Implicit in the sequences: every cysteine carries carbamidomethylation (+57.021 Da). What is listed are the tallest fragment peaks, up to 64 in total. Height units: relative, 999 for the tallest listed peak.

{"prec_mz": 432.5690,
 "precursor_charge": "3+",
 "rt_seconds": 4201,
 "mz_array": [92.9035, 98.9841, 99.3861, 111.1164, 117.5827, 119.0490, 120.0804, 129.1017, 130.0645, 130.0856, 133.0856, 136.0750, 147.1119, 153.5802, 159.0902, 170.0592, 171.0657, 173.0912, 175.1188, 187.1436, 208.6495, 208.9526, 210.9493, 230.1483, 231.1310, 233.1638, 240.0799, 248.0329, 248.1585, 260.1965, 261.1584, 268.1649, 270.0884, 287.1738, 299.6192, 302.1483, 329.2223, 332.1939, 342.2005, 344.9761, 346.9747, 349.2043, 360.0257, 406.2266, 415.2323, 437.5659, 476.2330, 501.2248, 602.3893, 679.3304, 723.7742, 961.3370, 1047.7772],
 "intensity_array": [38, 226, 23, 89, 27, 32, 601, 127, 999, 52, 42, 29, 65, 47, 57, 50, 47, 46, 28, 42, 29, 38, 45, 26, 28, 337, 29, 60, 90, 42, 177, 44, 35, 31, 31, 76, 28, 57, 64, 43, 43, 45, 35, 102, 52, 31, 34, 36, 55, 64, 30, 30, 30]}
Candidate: LFATLAGSWTTK [99%]
Mods: none | Elemental formula: C61H94N14O17 | Precursor error: -5.4 ppm | Protein match: DUF1579 domain-containing protein (NITMOv2_0449, A0A0K2G7H0) | Position in protein: 52-63 | Stretches of unproven order: L1-F2, T4-A6, G7-W9
Fragment assignments:
120.0804 → imm. F
129.1017 → y1-H2O+
130.0856 → y1-NH3+
147.1119 → y1+
159.0902 → imm. W
230.1483 → y2-H2O+
231.1310 → y2-NH3+
233.1638 → a2+
248.1585 → y2+
261.1584 → b2+
332.1939 → b3+
349.2043 → y3+
415.2323 → b4-H2O+
679.3304 → y6+

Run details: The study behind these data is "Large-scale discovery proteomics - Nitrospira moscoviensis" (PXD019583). Sample organism: Nitrospira moscoviensis. Conditions of this sample: run type: fraction series; strain: M-1; genome: NZ_CP011801.1; material: cells; medium: NOB mineral salts medium with nitrite; setting: membrane bioreactor, steady state; extract: soluble protein fraction, high pH reversed-phase fractionated; fraction: high pH fraction 8. Cleaved with trypsin. The instrument in this experiment was Q Exactive.